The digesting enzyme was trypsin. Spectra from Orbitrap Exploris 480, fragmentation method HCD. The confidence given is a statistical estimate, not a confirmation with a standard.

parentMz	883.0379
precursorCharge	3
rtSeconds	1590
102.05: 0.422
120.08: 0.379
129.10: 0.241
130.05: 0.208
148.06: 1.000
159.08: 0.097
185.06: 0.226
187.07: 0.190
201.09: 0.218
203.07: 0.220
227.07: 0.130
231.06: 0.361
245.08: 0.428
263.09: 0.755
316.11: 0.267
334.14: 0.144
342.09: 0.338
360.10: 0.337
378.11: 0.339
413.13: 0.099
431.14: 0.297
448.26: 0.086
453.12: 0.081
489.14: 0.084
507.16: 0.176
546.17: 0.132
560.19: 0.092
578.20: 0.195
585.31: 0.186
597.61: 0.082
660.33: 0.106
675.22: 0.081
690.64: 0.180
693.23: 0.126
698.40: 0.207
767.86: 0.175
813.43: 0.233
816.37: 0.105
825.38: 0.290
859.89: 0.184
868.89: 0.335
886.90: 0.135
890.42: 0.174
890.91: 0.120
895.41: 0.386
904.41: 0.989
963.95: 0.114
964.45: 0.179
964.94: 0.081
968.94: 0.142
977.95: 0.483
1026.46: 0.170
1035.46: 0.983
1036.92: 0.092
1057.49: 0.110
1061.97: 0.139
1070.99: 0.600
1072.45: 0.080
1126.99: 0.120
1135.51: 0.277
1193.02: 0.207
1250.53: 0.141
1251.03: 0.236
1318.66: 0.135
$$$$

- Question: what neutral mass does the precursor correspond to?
  From (m/z − 1.00728) × 3 we get 2646.092 Da.

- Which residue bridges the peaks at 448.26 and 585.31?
  The gap equals 137.05 and corresponds to histidine (H), which has a residue mass of 137.06.

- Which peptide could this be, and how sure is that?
  KFTAHLDKDFDSEDSAFDAEDDE [99%]

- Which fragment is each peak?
  - y1, 148.06
- y2, 263.09
- y3, 378.11
- y4, 507.16
- y5, 578.20
- y6, 693.23
- b4, 448.26
- b5, 585.31
- b6, 698.40
- b7, 813.43
- b11, 1318.66
- b13++, 767.86
- b14++, 825.38
- b15++, 868.89
- b16++, 904.41
- b17++, 977.95
- b18++, 1035.46
- b19++, 1070.99
- b20++, 1135.51
- b21++, 1193.02
- b22++, 1250.53
- y1-H2O, 130.05
- y2-H2O, 245.08
- y3-H2O, 360.10
- y4-H2O, 489.14
- y5-H2O, 560.19
- y6-H2O, 675.22
- b14-H2O++, 816.37
- b15-H2O++, 859.89
- b16-H2O++, 895.41
- b17-H2O++, 968.94
- b18-H2O++, 1026.46
- b19-H2O++, 1061.97
- b20-NH3++, 1126.99
- int(SA), 159.08
- int(DS-H2O), 185.06
- int(DA), 187.07
- int(AE), 201.09
- int(DS), 203.07
- int(DD), 231.06
- int(DAE), 316.11
- int(AFD), 334.14
- int(DAED), 431.14
- imm(E), 102.05
- imm(F), 120.08
- b22++ isotope, 1251.03

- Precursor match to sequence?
  The theoretical value, m/z 883.0367, yields a relative error of +1.4 ppm.